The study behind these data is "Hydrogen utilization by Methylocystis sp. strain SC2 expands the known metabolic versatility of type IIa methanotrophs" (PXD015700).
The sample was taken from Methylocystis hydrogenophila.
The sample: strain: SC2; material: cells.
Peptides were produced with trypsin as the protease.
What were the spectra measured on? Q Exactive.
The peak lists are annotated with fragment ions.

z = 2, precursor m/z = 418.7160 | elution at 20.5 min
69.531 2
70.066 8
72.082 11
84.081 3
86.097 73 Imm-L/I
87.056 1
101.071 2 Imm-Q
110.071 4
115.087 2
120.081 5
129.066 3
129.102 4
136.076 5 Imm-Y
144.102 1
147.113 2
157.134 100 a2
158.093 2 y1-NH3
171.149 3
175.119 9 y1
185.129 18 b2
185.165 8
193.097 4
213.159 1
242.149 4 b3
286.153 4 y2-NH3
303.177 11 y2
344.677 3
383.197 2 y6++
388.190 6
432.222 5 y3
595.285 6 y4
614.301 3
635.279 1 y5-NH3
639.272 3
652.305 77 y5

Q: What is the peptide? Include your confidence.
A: AIGYEQR
Estimated confidence: 99%
Not ruled out: none close

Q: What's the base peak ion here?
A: m/z 157.134: a2, the first 2 residues (AI), charge 1+, minus CO.

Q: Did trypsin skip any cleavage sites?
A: There are none.

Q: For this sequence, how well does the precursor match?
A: The theoretical m/z is 418.7167, which gives an error of -1.6 ppm.